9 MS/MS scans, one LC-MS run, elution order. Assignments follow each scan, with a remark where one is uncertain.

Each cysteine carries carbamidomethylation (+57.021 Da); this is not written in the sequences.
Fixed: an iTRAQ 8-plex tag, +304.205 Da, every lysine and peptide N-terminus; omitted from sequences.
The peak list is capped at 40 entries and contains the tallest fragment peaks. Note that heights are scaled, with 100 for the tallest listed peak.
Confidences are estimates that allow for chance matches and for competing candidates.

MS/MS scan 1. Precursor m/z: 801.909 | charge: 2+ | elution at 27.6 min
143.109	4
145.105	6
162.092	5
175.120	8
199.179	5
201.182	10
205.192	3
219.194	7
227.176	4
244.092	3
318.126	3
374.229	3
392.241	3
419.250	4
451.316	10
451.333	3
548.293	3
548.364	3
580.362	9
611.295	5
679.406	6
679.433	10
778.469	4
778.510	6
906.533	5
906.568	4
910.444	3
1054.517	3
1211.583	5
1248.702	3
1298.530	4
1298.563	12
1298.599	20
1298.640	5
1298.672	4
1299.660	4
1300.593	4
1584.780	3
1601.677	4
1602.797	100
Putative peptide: STAEAVEYICR
Confidence: 90%
Lower-ranked matches: none
PTMs: only the fixed ones
Molecular formula: C61[13C]7H111N18[15N]O23S
Monoisotopic mass: 1601.8026 Da
Cleavages seen: 4 of 10
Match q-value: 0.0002
Source protein: RNA helicase (DNAI3, A0ABI7X8E1)
Order not shown by the fragments: T2-E4, A5-E7, Y8-C10
Peak annotations: 175.120 [y1]; 611.295 [y4]; 910.444 [y7]; 1211.583 [y10]; 392.241 [b1]; 318.126 [y2-NH3]

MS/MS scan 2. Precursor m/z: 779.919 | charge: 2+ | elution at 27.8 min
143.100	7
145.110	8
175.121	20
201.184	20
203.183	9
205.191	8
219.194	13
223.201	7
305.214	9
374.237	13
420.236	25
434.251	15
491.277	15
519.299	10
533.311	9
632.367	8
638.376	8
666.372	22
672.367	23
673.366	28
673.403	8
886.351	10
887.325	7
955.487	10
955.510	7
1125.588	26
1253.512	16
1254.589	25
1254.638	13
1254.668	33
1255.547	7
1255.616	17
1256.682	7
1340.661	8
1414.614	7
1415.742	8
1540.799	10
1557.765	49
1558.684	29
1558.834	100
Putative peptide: EGISSSTTLGFR
Confidence: 90%
Lower-ranked matches: none
PTMs: only the fixed ones
Molecular formula: C60[13C]7H111N18[15N]O23
Monoisotopic mass: 1557.8305 Da
Cleavages seen: 4 of 11
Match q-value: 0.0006
Source protein: Kinase (ITPKA, A0ABI7XZU6)
Order not shown by the fragments: S4-F11
Peak annotations: 175.121 [y1]; 955.487 [y9]; 1125.588 [y11]; 434.251 [b1]; 491.277 [b2]; 1558.834 [prec]; 305.214 [whole tag]

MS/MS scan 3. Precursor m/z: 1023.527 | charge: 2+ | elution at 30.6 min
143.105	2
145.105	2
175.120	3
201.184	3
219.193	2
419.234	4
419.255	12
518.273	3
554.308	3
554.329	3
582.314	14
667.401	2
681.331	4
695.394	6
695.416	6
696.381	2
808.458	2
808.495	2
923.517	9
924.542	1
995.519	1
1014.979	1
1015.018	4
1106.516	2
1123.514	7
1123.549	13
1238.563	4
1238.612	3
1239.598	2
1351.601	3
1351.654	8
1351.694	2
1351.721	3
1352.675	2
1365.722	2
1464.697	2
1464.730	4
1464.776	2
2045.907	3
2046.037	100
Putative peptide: NYILDQTNVYGSAQR
Confidence: 99%
Lower-ranked matches: none
PTMs: only the fixed ones
Molecular formula: C82[13C]7H140N25[15N]O29
Monoisotopic mass: 2045.0485 Da
Cleavages seen: 8 of 14
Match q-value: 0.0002
Source protein: Uncharacterized protein (HNRNPUL1, A0ABI7XBA3)
Order not shown by the fragments: Q6-V9, G11-Q14
Peak annotations: 175.120 [y1]; 518.273 [y5]; 681.331 [y6]; 1123.549 [y10]; 1238.563 [y11]; 1351.654 [y12]; 1464.730 [y13]; 419.255 [b1]; 582.314 [b2]; 695.394 [b3]; 808.495 [b4]; 923.517 [b5]; 1365.722 [b9]; 1106.516 [y10-NH3]; 554.329 [a2]; 667.401 [a3]; 1015.018 [prec-NH3^2]

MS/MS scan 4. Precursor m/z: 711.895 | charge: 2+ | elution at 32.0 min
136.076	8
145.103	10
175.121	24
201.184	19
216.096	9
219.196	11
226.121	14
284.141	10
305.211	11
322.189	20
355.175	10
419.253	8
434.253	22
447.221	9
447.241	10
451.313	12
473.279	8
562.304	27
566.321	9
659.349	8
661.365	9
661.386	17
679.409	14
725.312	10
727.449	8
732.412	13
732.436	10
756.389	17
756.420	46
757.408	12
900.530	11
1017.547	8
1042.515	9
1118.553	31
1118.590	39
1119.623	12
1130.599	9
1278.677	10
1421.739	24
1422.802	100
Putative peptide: TMQELELVR
Confidence: 70%
Lower-ranked matches: none
Peak annotations: 175.121 [y1]; 1017.547 [y8]; 1422.802 [prec]; 305.211 [whole tag]
Likely interfering peptide: EQVASGQSSSLPWAVAGR (3+, m/z 712.04): 473.279 [y5]; 661.386 [b3]; 756.420 [y7]; 1130.599 [y11]

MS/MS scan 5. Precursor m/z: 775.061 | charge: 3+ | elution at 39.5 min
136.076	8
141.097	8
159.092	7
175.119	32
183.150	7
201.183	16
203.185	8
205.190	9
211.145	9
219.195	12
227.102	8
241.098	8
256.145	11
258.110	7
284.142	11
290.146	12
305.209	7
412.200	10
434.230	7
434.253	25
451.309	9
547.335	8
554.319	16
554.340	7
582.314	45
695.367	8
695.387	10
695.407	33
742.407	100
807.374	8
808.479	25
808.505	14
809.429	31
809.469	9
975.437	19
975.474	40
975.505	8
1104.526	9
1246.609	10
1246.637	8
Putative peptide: GGYILPWQEPAMNTQASR
Confidence: 90%
Lower-ranked matches: none
PTMs: only the fixed ones
Molecular formula: C96[13C]7H159N28[15N]O30S
Monoisotopic mass: 2322.1734 Da
Cleavages seen: 7 of 17
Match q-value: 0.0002
Source protein: P-type domain-containing protein (F8, A0ABI7Z2Y0)
Order not shown by the fragments: G1-Y3, P6-Q8, P10-A11, M12-S17
Peak annotations: 175.119 [y1]; 807.374 [y7]; 975.474 [y9]; 1104.526 [y10]; 582.314 [b3]; 695.407 [b4]; 808.479 [b5]; 554.319 [a3]; 412.200 [int(PWQ)]; 136.076 [immonium Y]; 159.092 [immonium W]

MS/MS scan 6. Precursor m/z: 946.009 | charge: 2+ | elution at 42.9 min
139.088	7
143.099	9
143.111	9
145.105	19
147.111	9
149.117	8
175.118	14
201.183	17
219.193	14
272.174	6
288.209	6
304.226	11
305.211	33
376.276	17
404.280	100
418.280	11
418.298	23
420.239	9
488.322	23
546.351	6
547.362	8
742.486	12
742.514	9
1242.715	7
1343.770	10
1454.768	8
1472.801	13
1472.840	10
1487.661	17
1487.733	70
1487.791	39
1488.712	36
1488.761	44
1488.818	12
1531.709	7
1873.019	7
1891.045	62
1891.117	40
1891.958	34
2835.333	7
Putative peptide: VPEANSSWLDTVIR
Confidence: 60%
Lower-ranked matches: none
Peak annotations: 175.118 [y1]; 488.322 [y4]; 1487.733 [y13]; 404.280 [b1]; 305.211 [whole tag]

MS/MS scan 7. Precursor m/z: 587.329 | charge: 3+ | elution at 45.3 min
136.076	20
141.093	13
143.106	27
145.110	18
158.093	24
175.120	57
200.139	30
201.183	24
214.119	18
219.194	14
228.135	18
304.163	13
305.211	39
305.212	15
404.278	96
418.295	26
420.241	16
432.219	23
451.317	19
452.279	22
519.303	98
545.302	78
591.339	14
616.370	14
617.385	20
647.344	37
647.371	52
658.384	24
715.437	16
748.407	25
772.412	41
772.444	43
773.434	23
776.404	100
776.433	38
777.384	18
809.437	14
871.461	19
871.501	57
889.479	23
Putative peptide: VDQEIVNIIQER
Confidence: 99%
Lower-ranked matches: none
PTMs: only the fixed ones
Molecular formula: C69[13C]7H130N21[15N]O25
Monoisotopic mass: 1758.9783 Da
Cleavages seen: 11 of 11
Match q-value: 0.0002
Source protein: NADH dehydrogenase [ubiquinone] 1 beta subcomplex subunit 10 (NDUFB10, A0ABI7WCT0)
Order not shown by the fragments: none
Peak annotations: 175.120 [y1]; 304.163 [y2]; 432.219 [y3]; 545.302 [y4]; 658.384 [y5]; 772.444 [y6]; 871.501 [y7]; 404.278 [b1]; 519.303 [b2]; 647.371 [b3]; 776.404 [b4]; 889.479 [b5]; 158.093 [y1-NH3]; 748.407 [a4]; 200.139 [int(NI-CO)]; 214.119 [int(VN)]; 228.135 [int(NI)]; 305.211 [whole tag]

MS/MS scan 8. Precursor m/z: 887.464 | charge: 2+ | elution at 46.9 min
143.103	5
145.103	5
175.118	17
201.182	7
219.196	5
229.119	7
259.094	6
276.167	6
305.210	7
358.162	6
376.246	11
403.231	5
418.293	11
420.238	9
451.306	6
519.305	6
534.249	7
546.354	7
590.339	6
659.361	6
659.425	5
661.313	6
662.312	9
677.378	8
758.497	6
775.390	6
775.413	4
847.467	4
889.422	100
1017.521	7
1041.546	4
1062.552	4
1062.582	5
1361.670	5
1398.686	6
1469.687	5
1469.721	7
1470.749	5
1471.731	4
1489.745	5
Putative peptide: ALEDYITEFNVR
Confidence: 90%
Lower-ranked matches: none
PTMs: only the fixed ones
Molecular formula: C73[13C]7H124N19[15N]O25
Monoisotopic mass: 1772.9252 Da
Cleavages seen: 3 of 11
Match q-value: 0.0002
Source protein: Complement component C9 (C9, A0ABI8A5A3)
Order not shown by the fragments: L2-D4, Y5-V11
Peak annotations: 175.118 [y1]; 1041.546 [y8]; 1398.686 [y11]; 376.246 [b1]

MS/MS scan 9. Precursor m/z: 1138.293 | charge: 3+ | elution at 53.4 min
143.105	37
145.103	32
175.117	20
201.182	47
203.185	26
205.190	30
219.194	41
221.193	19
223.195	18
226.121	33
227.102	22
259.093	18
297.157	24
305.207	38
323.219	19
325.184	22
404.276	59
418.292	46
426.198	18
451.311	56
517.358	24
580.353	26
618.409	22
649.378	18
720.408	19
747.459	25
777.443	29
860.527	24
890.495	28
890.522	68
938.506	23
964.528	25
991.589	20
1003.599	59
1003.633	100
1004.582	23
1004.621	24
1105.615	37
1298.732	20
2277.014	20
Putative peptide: GSSLAGLLPAQTSLEYALLDAVTQEEK
Confidence: 90%
Lower-ranked matches: none
PTMs: only the fixed ones
Molecular formula: C137[13C]14H250N36[15N]2O50
Monoisotopic mass: 3411.8598 Da
Cleavages seen: 8 of 26
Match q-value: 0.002
Source protein: Thioredoxin domain-containing protein (NHLRC2, A0ABI7W2P1)
Order not shown by the fragments: G1-L4, P9-V22, T23-E25
Peak annotations: 451.311 [y1]; 580.353 [y2]; 938.506 [y5]; 649.378 [b4]; 720.408 [b5]; 777.443 [b6]; 890.522 [b7]; 1003.599 [b8]

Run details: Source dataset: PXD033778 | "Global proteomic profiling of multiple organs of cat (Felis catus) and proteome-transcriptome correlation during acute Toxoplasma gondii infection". Organism of origin: Felis catus. Digestion protease: trypsin. The spectra were recorded on TripleTOF 5600.